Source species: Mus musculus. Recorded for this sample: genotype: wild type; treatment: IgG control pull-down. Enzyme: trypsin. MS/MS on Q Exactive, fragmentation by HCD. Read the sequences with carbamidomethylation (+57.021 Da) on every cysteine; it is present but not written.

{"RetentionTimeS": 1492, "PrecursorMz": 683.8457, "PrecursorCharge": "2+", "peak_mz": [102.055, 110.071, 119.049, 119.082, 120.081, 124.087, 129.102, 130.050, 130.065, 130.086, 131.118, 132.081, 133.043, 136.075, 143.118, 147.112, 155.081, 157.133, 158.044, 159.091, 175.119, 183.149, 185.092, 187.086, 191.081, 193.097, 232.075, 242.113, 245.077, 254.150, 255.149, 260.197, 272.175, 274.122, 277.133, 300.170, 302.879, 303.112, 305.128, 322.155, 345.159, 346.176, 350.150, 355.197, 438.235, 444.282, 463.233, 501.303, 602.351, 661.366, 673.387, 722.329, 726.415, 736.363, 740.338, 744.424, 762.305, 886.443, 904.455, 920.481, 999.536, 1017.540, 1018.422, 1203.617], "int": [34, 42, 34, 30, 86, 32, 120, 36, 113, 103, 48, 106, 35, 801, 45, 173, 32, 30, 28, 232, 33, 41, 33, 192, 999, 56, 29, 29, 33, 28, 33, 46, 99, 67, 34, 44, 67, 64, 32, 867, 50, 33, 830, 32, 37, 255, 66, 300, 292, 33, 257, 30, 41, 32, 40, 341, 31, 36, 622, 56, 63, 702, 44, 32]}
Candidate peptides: {"YWLCAATGPSIK": "99%"}
Elemental formula: C63H95N15O17S
Precursor error: +1.3 ppm
Protein: Small ribosomal subunit protein RACK1 (Rack1, P68040)
Precursor neutral mass: 1365.677 Da
Fragment annotation:
y1-H2O 129.102
y1-NH3 130.086
imm(C(cam)) 133.043
imm(Y) 136.075
y1 147.112
int GP 155.081
imm(W) 159.091
int PS 185.092
int CA 232.075
int GPS 242.113
y2 260.197
int WL-CO 272.175
int LC 274.122
int WL 300.170
int CAA 303.112
a2 322.155
int LCA 345.159
b2 350.150
int GPSI 355.197
y4 444.282
b3 463.233
y5 501.303
y6 602.351
y7 673.387
y8-H2O 726.415
y8 744.424
y9-H2O 886.443
y9 904.455
y10-H2O 999.536
y10 1017.540
y11 1203.617